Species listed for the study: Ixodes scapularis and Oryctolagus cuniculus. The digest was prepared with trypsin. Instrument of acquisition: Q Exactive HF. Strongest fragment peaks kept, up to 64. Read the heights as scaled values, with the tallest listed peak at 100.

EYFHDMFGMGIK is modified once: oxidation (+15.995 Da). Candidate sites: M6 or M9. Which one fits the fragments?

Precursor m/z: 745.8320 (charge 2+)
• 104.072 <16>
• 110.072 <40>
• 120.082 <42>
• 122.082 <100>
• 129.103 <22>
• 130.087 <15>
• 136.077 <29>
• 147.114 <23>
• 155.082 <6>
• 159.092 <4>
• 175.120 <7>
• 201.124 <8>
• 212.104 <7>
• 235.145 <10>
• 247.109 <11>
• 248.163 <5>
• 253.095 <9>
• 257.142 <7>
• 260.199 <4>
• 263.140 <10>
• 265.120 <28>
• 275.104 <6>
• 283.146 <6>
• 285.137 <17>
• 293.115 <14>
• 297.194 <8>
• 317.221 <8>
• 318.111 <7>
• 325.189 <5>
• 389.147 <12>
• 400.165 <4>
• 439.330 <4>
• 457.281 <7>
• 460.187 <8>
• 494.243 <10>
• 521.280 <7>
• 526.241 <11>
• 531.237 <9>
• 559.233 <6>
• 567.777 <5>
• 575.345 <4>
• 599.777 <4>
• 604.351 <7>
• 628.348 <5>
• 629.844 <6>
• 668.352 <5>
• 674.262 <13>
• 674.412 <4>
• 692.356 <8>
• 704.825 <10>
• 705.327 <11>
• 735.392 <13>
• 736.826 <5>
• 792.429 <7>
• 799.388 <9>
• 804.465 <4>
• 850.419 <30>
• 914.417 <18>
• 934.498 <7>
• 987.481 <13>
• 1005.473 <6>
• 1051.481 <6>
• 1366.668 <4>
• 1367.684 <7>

The modification sits at M9, so the peptide is EYFHDMFGM[Oxidation]GIK. When tested against y_5+ at 521.280 and y_6+ at 668.352, the placement at M9 holds and the placement at M6 does not.

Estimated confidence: high
Ions assigned:
ion	m/z
Imm-F	120.082
Imm-H	110.072
y_8-CH4SO+	850.419
Imm-Y	136.077
a_2+	265.120
y_1+	147.114
y_1-H2O+	129.103
y_8+	914.417
y_1-NH3+	130.087
b_2+	293.115
y_9-CH4SO+	987.481
y_7-CH4SO+	735.392
b_5-H2O+	674.262
y_9++	526.241
y_9-CH4SO++	494.243
y_7+	799.388
y_3+	317.221
y_6-CH4SO+	604.351
y_5-CH4SO+	457.281
y_5+	521.280
y_9+	1051.481
b_4-H2O+	559.233
b_2-H2O+	275.104
prec-H2O++	736.826
y_6+	668.352
y_10-CH4SO++	567.777
y_10++	599.777
internal-FHD	400.165
y_2+	260.199